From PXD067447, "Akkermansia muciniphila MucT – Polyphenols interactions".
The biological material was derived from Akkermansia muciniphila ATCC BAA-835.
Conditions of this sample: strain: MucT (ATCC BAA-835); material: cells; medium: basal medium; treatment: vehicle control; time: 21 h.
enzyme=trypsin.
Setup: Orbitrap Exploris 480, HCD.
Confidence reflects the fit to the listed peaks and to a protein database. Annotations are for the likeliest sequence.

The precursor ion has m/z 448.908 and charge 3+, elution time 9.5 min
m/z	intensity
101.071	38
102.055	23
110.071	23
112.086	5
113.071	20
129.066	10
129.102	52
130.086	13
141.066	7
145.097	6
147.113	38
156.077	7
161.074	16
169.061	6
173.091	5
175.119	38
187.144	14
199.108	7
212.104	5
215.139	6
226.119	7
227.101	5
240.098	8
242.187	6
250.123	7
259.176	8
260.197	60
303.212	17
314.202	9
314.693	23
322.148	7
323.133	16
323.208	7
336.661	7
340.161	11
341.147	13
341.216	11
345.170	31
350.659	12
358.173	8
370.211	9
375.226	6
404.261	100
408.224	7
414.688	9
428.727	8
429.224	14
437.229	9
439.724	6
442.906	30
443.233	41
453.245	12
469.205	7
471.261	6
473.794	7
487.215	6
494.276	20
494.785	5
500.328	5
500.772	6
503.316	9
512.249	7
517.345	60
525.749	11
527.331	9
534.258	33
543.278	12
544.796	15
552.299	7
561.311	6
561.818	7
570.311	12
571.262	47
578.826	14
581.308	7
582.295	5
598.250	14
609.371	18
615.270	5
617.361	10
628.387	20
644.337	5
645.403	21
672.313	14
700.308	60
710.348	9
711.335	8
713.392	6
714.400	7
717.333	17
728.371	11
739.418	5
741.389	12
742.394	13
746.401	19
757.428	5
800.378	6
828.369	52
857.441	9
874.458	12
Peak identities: y1 175.119, y2 303.212, y3 404.261, y4 517.345, y4(2+) 259.176, y5 645.403, y5(2+) 323.208, y8(2+) 500.772, y9(2+) 578.826, y10(2+) 644.337, b3 345.170, b3(2+) 173.091, b5 571.262, b6 700.308, b6(2+) 350.659, b7 828.369, b7(2+) 414.688, y4-17 500.328, y5-17 628.387, y5-18(2+) 314.202, y5-17(2+) 314.693, y6-17 757.428, y9-17(2+) 570.311, a2 161.074, a6 672.313, precursor-18(3+) 442.906, precursor-17(3+) 443.233, internal IT-28 187.144, internal PE-28 199.108, internal IT 215.139, internal PE 227.101, internal RPEE 512.249, imm. Q 101.071, imm. E 102.055, imm. R-17 112.086
Candidate sequences:
#1 GMRPEEQITKR (prob. 98%)
Modified residues: none
Explained intensity: 50%
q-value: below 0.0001
Precursor neutral mass: 1343.702 Da
Residues the ladder does not order: P4-E5
Likely interfering peptide: QGATLQENKDIK [z=3] - y1 147.113, y2 260.197, b4 358.173, y3 375.226, y4 503.316, y5 617.361, y6 746.401, y7 874.458